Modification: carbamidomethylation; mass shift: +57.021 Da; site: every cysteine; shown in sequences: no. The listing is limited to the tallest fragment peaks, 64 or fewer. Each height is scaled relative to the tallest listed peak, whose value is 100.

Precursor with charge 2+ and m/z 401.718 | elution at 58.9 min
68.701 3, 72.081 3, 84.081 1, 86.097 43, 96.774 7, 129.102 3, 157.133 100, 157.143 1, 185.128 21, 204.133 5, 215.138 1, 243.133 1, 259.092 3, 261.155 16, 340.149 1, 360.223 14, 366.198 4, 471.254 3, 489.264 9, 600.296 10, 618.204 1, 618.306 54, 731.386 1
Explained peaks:
ion	m/z
y2 +GK	204.133
y3 +G	261.155
y4 +V	360.223
y5 +E	489.264
y6 +E	618.306
y7 +I	731.386
y7²⁺	366.198
b2 +AI	185.128
y1-H2O	129.102
y5-H2O	471.254
y6-H2O	600.296
a2	157.133
IE-CO internal	215.138
IE internal	243.133
EE internal	259.092
imm. V	72.081
imm. K-NH3	84.081
imm. L/I	86.097
Match: AIEEVGGK
Match confidence: very strong, 99%
Modifications: none
Explained intensity: 96%
Bonds covered: 6 of 7

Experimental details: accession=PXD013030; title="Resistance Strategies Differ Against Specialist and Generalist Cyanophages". Experimental condition: organism: Synechococcus; treatment: cyanophage infection. Peptides were produced with trypsin as the protease. Spectra were acquired by HCD fragmentation; the instrument was Q Exactive.